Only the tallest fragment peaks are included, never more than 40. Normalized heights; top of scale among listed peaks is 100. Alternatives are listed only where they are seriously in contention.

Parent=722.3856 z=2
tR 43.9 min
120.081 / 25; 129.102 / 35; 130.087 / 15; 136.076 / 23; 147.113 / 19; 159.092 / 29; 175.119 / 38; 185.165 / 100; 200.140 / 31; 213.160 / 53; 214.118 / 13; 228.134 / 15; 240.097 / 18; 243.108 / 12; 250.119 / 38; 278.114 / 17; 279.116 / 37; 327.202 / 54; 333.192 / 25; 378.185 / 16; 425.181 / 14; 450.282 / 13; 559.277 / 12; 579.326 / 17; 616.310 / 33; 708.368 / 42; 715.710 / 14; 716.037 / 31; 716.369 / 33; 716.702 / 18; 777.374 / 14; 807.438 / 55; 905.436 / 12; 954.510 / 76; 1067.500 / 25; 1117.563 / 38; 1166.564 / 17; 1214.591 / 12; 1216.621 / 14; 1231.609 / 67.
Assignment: LVNYFVEEFKR
Est. probability: 99%
Modifications: none; Formula: C69H102N16O18; Explained intensity: 62%; From protein: Heat shock protein 70 (PSYICH_LOCUS4921, A0A9P0GBN2); Species: Psylliodes chrysocephalus; Order taken from the database: L1-V2, F9-K10
Assignments:
* 175.119 = y1
* 450.282 = y3
* 579.326 = y4
* 708.368 = y5
* 807.438 = y6
* 954.510 = y7
* 1117.563 = y8
* 1231.609 = y9
* 616.310 = y9 2+
* 213.160 = b2
* 327.202 = b3
* 1214.591 = y9-NH3
* 185.165 = a2
* 214.118 = VN internal
* 250.119 = NY-CO internal
* 278.114 = NY internal
* 425.181 = NYF internal
* 120.081 = Imm-F
* 136.076 = Imm-Y

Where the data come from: The sample comes from Psylliodes chrysocephalus. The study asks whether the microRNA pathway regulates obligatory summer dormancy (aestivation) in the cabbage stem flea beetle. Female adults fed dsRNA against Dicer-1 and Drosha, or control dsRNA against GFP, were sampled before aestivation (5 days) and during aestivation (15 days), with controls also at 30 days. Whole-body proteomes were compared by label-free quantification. The sample: material: whole body, adult females (pool of 4). For digestion, trypsin was used. Acquired on Q Exactive with HCD.